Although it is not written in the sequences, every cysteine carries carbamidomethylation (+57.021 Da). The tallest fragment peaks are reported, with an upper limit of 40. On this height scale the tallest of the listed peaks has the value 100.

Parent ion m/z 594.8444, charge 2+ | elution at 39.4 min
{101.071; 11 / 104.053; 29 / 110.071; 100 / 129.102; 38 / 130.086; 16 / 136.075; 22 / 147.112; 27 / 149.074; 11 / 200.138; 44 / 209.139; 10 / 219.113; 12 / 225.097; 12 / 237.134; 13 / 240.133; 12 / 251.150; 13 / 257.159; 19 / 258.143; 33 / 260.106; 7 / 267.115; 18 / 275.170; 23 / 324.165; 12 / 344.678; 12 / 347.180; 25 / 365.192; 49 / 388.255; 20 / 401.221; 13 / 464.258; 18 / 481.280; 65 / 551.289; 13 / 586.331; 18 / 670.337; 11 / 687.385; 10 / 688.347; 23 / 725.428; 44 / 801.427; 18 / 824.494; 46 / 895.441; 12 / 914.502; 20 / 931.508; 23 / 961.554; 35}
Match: NLHVSHILQK
P(correct): 99%
Could also be: nothing close
Calculated monoisotopic mass: 1187.6775 Da
Protein: Glia-derived nexin (SERPINE2, P07093)
Protein positions: 333-342
Residues the ladder does not order: N1-L2
Fragment assignments: 147.112 (y1+ +K); 275.170 (y2+ +Q); 388.255 (y3+ +L); 725.428 (y6+ +SHI); 824.494 (y7+ +V); 961.554 (y8+ +H); 481.280 (y8++); 365.192 (b3+ +NLH); 464.258 (b4+ +V); 551.289 (b5+ +S); 688.347 (b6+ +H); 344.678 (b6++); 801.427 (b7+ +I); 401.221 (b7++); 129.102 (y1-H2O+); 130.086 (y1-NH3+); 257.159 (y2-H2O+); 258.143 (y2-NH3+); 347.180 (b3-H2O+); 670.337 (b6-H2O+); 200.138 (a2+); 586.331 (p-NH3++); 209.139 (internal HV-CO); 225.097 (internal SH); 237.134 (internal HV); 251.150 (internal LH); 324.165 (internal HVS); 101.071 (Imm-Q); 110.071 (Imm-H)

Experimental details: This one is from Homo sapiens. The sample: material: cultured cells; method: SILAC triplex (light, medium, heavy), Q Exactive HCD DDA; mixed cell types: embryonic stem cells, embryonic stem cell-derived MSC, bone marrow-derived MSC; extract: cytosolic protein fraction; fraction: 12. Fragmentation: HCD.